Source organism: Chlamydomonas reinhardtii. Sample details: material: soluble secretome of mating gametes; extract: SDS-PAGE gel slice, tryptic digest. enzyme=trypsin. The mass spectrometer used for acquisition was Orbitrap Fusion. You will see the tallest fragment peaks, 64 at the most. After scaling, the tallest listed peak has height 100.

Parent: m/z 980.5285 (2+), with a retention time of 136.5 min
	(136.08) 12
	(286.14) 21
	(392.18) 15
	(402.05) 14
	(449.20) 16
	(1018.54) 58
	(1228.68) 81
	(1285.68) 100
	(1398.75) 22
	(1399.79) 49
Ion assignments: y10 1018.54; y12 1228.68; y13 1285.68; y14 1398.75; b3 392.18; b4 449.20; int. LDG 286.14; imm Y 136.08
Hits:
- YLDGLLGPLPAAEAVYAAR (prob. 90%)
PTMs: none
Molecular formula: C91H142N22O26
Explained intensity: 84%
Bonds covered: 6 of 18
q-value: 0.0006
Protein match: Peptidase S9 prolyl oligopeptidase catalytic domain-containing protein (CHLRE_10g423300v5, A0A2K3D9C0)
Protein positions: 666-684
Species: Chlamydomonas reinhardtii
Precursor neutral mass: 1959.042 Da